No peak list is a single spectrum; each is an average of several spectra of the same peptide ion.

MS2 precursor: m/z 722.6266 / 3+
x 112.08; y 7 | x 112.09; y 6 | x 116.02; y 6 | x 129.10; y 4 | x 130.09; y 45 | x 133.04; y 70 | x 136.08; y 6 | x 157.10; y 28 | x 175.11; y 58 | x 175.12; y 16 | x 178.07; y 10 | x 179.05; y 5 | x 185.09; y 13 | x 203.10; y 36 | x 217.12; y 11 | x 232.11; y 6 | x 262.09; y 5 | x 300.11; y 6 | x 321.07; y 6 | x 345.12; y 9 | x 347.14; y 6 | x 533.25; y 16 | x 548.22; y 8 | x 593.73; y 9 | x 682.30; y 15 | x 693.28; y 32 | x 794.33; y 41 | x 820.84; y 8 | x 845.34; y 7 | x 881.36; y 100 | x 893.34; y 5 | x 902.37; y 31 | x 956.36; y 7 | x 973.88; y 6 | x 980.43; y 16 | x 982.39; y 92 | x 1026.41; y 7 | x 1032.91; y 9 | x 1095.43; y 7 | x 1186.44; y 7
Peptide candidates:
1) TTC[Carbamidomethyl]YRPSC[Carbamidomethyl]C[Carbamidomethyl]VSTC[Carbamidomethyl]C[Carbamidomethyl]RPT (99%)
Calculated mass: 2164.8581 Da
From protein: Keratin-associated protein 4-2 (KRTAP4-2, Q9BYR5)
Location: 113-129
Protein's organism: Homo sapiens
Peak annotations: 881.36 is y(7); 982.39 is y(15)^2+; 133.04 is Imm-C(cam); 175.11 is a(2); 794.33 is y(6); 203.10 is b(2); 693.28 is y(5); 902.37 is y(14)^2+; 533.25 is y(4); 980.43 is y(8); 682.30 is b(5); 185.09 is b(2)-18; 217.12 is y(2); 593.73 is b(9)^2+; 1032.91 is y(16)^2+; 345.12 is b(3)-18; 820.84 is y(13)^2+; 1186.44 is b(9); 1026.41 is b(8); 321.07 is internal C[Carbamidomethyl]C[Carbamidomethyl]; 112.09 is Imm-R-17; 973.88 is y(15)-17^2+; 347.14 is y(5)^2+; 136.08 is Imm-Y; 262.09 is internal TC[Carbamidomethyl]

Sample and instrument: Organism of origin: Homo sapiens. Fragmentation = HCD.